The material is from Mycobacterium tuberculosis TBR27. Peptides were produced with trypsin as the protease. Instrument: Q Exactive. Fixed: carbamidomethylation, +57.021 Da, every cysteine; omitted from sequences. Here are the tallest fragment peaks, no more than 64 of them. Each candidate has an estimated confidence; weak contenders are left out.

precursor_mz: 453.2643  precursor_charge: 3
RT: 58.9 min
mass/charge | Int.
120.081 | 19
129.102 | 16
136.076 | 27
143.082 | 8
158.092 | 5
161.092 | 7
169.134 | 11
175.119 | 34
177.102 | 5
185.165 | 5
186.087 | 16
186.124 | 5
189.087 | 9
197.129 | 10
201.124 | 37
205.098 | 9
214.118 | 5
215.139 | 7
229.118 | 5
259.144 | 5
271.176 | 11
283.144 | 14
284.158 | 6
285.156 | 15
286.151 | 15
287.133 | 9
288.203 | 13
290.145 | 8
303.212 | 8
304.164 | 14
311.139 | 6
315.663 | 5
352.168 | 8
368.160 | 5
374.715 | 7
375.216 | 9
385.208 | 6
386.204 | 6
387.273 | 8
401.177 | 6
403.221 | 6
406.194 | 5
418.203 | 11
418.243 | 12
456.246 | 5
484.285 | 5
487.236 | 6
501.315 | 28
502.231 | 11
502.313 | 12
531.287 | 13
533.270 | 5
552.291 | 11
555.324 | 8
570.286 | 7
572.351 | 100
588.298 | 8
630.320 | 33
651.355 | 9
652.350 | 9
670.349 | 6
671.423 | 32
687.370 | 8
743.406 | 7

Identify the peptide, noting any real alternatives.
STLTANVVANVIR
Assignment confidence: firm

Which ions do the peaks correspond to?
158.092 (y1-NH3); 161.092 (a2); 175.119 (y1); 186.087 (int. AN); 186.124 (int. NV-CO); 189.087 (b2); 197.129 (int. TL-H2O); 214.118 (int. NV); 215.139 (int. TL); 271.176 (y2-NH3); 284.158 (b3-H2O); 285.156 (int. ANV); 287.133 (int. TAN); 288.203 (y2); 385.208 (b4-H2O); 386.204 (int. TANV); 387.273 (y3); 403.221 (b4); 456.246 (b5-H2O); 484.285 (y4-NH3); 501.315 (y4); 502.313 (y4 isotope); 555.324 (y5-NH3); 570.286 (b6-H2O); 572.351 (y5); 588.298 (b6); 670.349 (b7-NH3); 671.423 (y6); 687.370 (b7)